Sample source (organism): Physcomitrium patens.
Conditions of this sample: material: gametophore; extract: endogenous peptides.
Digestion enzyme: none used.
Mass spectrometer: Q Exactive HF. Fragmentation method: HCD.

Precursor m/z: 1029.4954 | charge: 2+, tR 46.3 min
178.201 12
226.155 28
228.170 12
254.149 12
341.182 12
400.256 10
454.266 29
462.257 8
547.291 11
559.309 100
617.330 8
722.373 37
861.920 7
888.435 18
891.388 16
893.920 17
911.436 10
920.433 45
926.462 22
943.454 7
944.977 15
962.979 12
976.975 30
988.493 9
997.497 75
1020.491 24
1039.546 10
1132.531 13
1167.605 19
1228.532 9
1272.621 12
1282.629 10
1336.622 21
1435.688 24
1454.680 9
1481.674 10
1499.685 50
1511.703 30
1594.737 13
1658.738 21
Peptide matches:
- ATVKM[Oxidation]GGDDGALGFYPKDIS (high)
Formula: C90H140N22O31S; Calculated mass: 2056.9776 Da; From protein: Plastocyanin, chloroplastic (PETE, Q9SXW9); Precursor neutral mass: 2056.976 Da
Peaks accounted for:
ion	m/z
internal-PK	226.155
internal-VK	228.170
b3-H2O+	254.149
internal-PKD	341.182
b4+	400.256
internal-PKDI	454.266
y4+	462.257
b5+	547.291
y5+	559.309
y6+	722.373
y17-CH4SO++	861.920
b9+	891.388
y17++	893.920
b18-H2O++	911.436
b18++	920.433
y8+	926.462
y18++	943.454
b19++	976.975
p-CH4SO++	997.497
p-H2O++	1020.491
y9+	1039.546
b12+	1132.531
y11+	1167.605
b14-CH4SO+	1272.621
y12+	1282.629
b14+	1336.622
b15-CH4SO+	1435.688
y14+	1454.680
b15-H2O+	1481.674
b15+	1499.685
y15+	1511.703
y16-CH4SO+	1594.737
y16+	1658.738